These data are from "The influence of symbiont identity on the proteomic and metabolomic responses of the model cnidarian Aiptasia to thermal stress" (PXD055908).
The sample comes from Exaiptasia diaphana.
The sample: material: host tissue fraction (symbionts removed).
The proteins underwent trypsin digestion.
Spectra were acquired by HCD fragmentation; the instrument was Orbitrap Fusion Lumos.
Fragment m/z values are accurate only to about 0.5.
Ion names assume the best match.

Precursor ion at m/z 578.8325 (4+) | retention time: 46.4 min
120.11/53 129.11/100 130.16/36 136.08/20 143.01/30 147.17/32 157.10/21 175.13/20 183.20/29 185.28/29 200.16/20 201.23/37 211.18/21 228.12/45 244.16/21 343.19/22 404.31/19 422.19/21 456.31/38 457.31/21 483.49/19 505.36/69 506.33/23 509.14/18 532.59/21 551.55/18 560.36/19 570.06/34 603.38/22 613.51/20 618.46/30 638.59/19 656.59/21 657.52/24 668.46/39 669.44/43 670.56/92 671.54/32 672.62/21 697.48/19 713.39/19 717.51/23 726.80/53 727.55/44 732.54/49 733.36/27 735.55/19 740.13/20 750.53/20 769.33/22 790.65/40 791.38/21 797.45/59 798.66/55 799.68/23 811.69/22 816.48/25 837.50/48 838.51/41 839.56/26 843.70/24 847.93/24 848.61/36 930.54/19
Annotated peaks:
* 129.11 = y1-H2O
* 670.56 = b11++ or y12++
* 505.36 = y5
* 120.11 = Imm-F
* 726.80 = b12++
* 732.54 = y7
* 147.17 = y1
* 618.46 = y6
* 733.36 = y7 13C
* 816.48 = a7
* 847.93 = b14++
* 506.33 = y5 13C
* 211.18 = b2-NH3
* 200.16 = a2
* 404.31 = y4
Proposed peptide: VKNFQVQERPLIQNLTSAVK
Confidence: firm, 99%
Next best: none in contention
Mods: none
Formula: C103H174N30O30
Calculated monoisotopic mass: 2311.3012 Da
Intensity explained: 32%
Backbone bonds with an ion: 6 of 19
Source protein: Acetylserotonin O-methyltransferase (A0A913XZE6)
Protein positions: 113-132
Organism: Exaiptasia diaphana